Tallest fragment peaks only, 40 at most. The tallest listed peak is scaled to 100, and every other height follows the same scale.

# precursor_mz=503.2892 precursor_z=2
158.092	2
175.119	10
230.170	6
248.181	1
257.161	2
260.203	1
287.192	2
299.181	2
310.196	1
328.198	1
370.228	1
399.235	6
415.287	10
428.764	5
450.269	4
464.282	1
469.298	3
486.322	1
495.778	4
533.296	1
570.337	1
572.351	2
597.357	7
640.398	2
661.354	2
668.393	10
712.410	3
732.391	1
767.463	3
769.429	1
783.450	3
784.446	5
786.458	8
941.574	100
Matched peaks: 175.12 [y1] | 572.35 [y5] | 287.19 [b1] | 533.30 [b3] | 661.35 [b4] | 732.39 [b5] | 158.09 [y1-NH3] | 257.16 [y2-NH3] | 328.20 [y3-NH3] | 370.23 [b2-CH4SO] | 469.30 [b3-CH4SO] | 597.36 [b4-CH4SO] | 668.39 [b5-CH4SO] | 767.46 [b6-CH4SO] | 230.17 [intact tag]
What it could be:
  [TMT6plex]-GM[Oxidation]VQAVR	good, 90%
PTMs: a TMT 6/10/11-plex tag on the N-terminus and oxidation on M2
Elemental formula: C39[13C]4H77N12[15N]O12S
Calculated monoisotopic mass: 1004.5640 Da
Intensity explained: 25%
Bonds covered: 6 of 6
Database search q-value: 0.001
Neutral mass: 1004.564 Da
Residues the ladder does not order: none

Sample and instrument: Biological source: Canis lupus familiaris. Conditions of this sample: strain: MDCK-II. The digesting enzyme was trypsin. Instrument: Orbitrap Fusion Lumos.